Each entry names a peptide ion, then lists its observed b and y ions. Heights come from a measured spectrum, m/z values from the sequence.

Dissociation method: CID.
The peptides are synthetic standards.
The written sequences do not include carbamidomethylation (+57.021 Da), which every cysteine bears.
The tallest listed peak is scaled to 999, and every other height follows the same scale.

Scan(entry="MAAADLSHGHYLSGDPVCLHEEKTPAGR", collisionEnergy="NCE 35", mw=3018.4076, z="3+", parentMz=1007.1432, mzs=[400.230, 501.278, 512.762, 569.304, 629.373, 649.320, 698.854, 747.380, 758.416, 763.838, 797.361, 804.894, 812.365, 833.404, 854.383, 861.899, 876.920, 887.458, 933.462, 941.914, 991.441, 998.456, 1024.517, 1066.986, 1083.523, 1112.034, 1131.507, 1137.601, 1154.505, 1180.564, 1196.028, 1224.080, 1260.076, 1267.589, 1280.622, 1297.632, 1310.600, 1338.135, 1354.621, 1373.654, 1396.700, 1493.753, 1526.669], intensities=[70, 60, 20, 20, 80, 80, 20, 999, 110, 60, 40, 20, 10, 30, 150, 30, 90, 130, 80, 40, 50, 20, 120, 20, 60, 160, 50, 50, 40, 120, 20, 100, 50, 40, 50, 50, 20, 30, 20, 10, 20, 60, 330], ion=["y(4)", "y(5)", "y(9)++", "y(10)++", "y(6)", "y(11)++", "y(12)++", "y(13)++", "y(7)", "b(15)++", "b(8)", "y(14)++", "b(16)++", "y(15)++", "b(9)", "b(17)++", "y(16)++", "y(8)", "y(17)++", "b(18)++", "b(10)", "b(19)++", "y(9)", "b(20)++", "y(19)++", "y(20)++", "b(21)++", "y(10)", "b(11)", "y(21)++", "b(22)++", "y(22)++", "b(23)++", "b(12)", "y(23)++", "y(11)", "b(24)++", "y(24)++", "b(13)", "y(25)++", "y(12)", "y(13)", "b(15)"])

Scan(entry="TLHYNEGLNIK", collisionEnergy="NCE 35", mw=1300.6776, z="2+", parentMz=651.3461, mzs=[352.198, 374.240, 487.324, 515.261, 544.345, 600.822, 629.304, 673.388, 758.347, 787.431, 928.452, 950.494, 1042.495, 1087.553, 1155.579], intensities=[70, 10, 20, 30, 999, 30, 40, 20, 20, 120, 20, 230, 30, 60, 30], ion=["b(3)", "y(3)", "y(4)", "b(4)", "y(5)", "y(10)++", "b(5)", "y(6)", "b(6)", "y(7)", "b(8)", "y(8)", "b(9)", "y(9)", "b(10)"])

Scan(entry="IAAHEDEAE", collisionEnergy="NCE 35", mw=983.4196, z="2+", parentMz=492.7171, mzs=[148.060, 185.128, 219.098, 319.151, 383.672, 393.224, 419.190, 463.167, 522.267, 592.210, 637.294, 729.269, 766.337, 800.306, 837.374, 871.343], intensities=[150, 30, 130, 20, 20, 30, 150, 20, 30, 20, 60, 10, 300, 100, 999, 40], ion=["y(1)", "b(2)", "y(2)", "b(6)++", "b(7)++", "b(4)", "b(8)++", "y(4)", "b(5)", "y(5)", "b(6)", "y(6)", "b(7)", "y(7)", "b(8)", "y(8)"])

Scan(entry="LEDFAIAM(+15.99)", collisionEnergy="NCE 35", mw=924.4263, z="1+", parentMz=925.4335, mzs=[350.174, 358.161, 421.212, 505.229, 568.280, 576.266, 683.307, 689.350, 760.388], intensities=[90, 80, 70, 20, 60, 400, 60, 999, 629], ion=["y(3)", "b(3)", "y(4)", "b(4)", "y(5)", "b(5)", "y(6)", "b(6)", "b(7)"])

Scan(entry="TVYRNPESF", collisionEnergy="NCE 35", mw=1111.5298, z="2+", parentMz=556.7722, mzs=[166.086, 201.123, 253.118, 260.648, 364.187, 366.195, 430.717, 456.714, 474.233, 479.214, 506.248, 520.288, 593.257, 634.331, 731.383, 749.358, 860.426, 912.421, 947.458], intensities=[70, 320, 340, 10, 30, 10, 120, 769, 679, 200, 20, 150, 80, 220, 20, 70, 589, 999, 170], ion=["y(1)", "b(2)", "y(2)", "b(4)++", "b(3)", "b(6)++", "b(7)++", "y(7)++", "b(8)++", "y(4)", "y(8)++", "b(4)", "y(5)", "b(5)", "b(6)", "y(6)", "b(7)", "y(7)", "b(8)"])

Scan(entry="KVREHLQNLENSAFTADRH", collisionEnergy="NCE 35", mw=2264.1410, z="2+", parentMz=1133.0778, mzs=[384.272, 513.314, 650.373, 746.358, 763.457, 817.395, 891.516, 904.427, 919.979, 977.492, 1005.559, 1018.470, 1019.496, 1055.543, 1069.030, 1118.643, 1247.686, 1260.597, 1361.728, 1374.640, 1448.760, 1502.698, 1519.798, 1615.782, 1666.866, 1752.841, 1838.951, 1881.884, 1953.978], intensities=[10, 40, 20, 20, 20, 20, 30, 20, 20, 80, 50, 140, 70, 999, 30, 20, 200, 20, 30, 20, 10, 20, 20, 50, 20, 50, 20, 30, 410], ion=["b(3)", "b(4)", "b(5)", "y(6)", "b(6)", "y(7)", "b(7)", "y(8)", "b(16)++", "b(17)++", "b(8)", "y(9)", "y(17)++", "b(18)++", "y(18)++", "b(9)", "b(10)", "y(11)", "b(11)", "y(12)", "b(12)", "y(13)", "b(13)", "y(14)", "b(14)", "y(15)", "b(16)", "y(16)", "b(17)"])

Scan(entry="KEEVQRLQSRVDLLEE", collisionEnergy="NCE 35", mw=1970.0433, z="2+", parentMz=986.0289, mzs=[627.849, 677.383, 717.367, 734.897, 743.405, 770.416, 791.439, 792.939, 847.981, 857.460, 873.468, 883.500, 912.502, 921.981, 960.500, 1011.558, 1088.558, 1201.642], intensities=[60, 30, 20, 999, 10, 50, 60, 110, 150, 220, 20, 30, 559, 290, 40, 20, 20, 50], ion=["b(10)++", "b(11)++", "y(6)", "b(12)++", "y(12)++", "b(6)", "b(13)++", "y(13)++", "b(14)++", "y(14)++", "y(7)", "b(7)", "b(15)++", "y(15)++", "y(8)", "b(8)", "y(9)", "y(10)"])

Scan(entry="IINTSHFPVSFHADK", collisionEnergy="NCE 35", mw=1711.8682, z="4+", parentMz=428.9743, mzs=[227.175, 450.732, 458.226, 484.586, 496.241, 524.267, 529.298, 533.935, 592.796, 636.312, 686.836, 704.336], intensities=[60, 40, 40, 30, 999, 30, 20, 300, 10, 30, 20, 20], ion=["b(2)", "y(8)++", "y(12)+++", "b(13)+++", "y(13)+++", "y(9)++", "b(5)", "y(14)+++", "y(10)++", "y(11)++", "y(12)++", "y(6)"])

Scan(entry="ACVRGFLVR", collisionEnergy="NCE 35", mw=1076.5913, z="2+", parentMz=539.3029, mzs=[175.119, 232.075, 274.187, 331.143, 346.171, 374.235, 387.271, 402.713, 423.769, 452.247, 487.245, 503.784, 534.340, 591.361, 691.334, 747.462, 804.419, 846.531, 903.487], intensities=[360, 140, 60, 40, 10, 40, 60, 50, 250, 30, 240, 60, 70, 480, 100, 20, 490, 10, 999], ion=["y(1)", "b(2)", "y(2)", "b(3)", "b(6)++", "y(6)++", "y(3)", "b(7)++", "y(7)++", "b(8)++", "b(4)", "y(8)++", "y(4)", "y(5)", "b(6)", "y(6)", "b(7)", "y(7)", "b(8)"])

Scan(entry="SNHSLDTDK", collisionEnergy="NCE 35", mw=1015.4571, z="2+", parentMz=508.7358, mzs=[147.113, 202.082, 213.590, 262.140, 339.141, 363.187, 378.170, 408.198, 426.173, 435.683, 465.220, 478.214, 539.257, 591.298, 654.284, 678.330, 755.332, 815.389, 870.359], intensities=[29, 57, 29, 29, 114, 428, 86, 999, 86, 171, 285, 342, 57, 114, 371, 542, 29, 285, 171], ion=["y(1)", "b(2)", "b(4)++", "y(2)", "b(3)", "y(3)", "b(7)++", "y(7)++", "b(4)", "b(8)++", "y(8)++", "y(4)", "b(5)", "y(5)", "b(6)", "y(6)", "b(7)", "y(7)", "b(8)"])